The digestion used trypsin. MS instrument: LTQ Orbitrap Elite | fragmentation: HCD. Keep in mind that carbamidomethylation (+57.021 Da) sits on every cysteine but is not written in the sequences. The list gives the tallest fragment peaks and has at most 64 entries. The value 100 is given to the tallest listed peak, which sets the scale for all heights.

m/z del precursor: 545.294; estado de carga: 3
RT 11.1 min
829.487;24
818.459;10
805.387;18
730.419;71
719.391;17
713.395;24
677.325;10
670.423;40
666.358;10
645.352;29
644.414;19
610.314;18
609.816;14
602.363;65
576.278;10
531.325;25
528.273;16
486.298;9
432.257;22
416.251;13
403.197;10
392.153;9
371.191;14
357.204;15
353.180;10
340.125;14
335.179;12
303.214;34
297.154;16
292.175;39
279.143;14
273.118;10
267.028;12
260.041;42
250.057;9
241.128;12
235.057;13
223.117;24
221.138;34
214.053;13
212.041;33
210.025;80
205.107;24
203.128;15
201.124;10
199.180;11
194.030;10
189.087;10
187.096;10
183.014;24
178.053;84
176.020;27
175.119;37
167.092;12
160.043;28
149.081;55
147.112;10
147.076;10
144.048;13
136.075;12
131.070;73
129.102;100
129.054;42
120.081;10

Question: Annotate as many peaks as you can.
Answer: 175.119 [y1 +R], 303.214 [y2 +K], 432.257 [y3 +E], 531.325 [y4 +V], 602.363 [y5 +A], 730.419 [y6 +Q], 829.487 [y7 +V], 609.816 [y10^2 +CTQ], 666.358 [y11^2 +L], 416.251 [b4], 576.278 [b5 +C], 677.325 [b6 +T], 805.387 [b7 +Q], 403.197 [b7^2], 713.395 [y6-NH3], 357.204 [y6-NH3^2], 147.076 [a2], 610.314 [y10^2 M+1]

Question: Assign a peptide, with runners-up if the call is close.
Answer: SSKLCTQVQAVEKR
Assignment confidence: very high

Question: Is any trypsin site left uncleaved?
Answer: Missed cleavages: 2; C-terminal to K3 and K13.

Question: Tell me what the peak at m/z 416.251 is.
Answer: At m/z 416.251 the ion is b4, which denotes the first 4 residues (SSKL), charge 1+.

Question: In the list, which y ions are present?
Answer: y1, y2, y3, y4, y5, y6, y7, y10 and y11.

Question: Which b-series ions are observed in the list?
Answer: b4, b5, b6 and b7.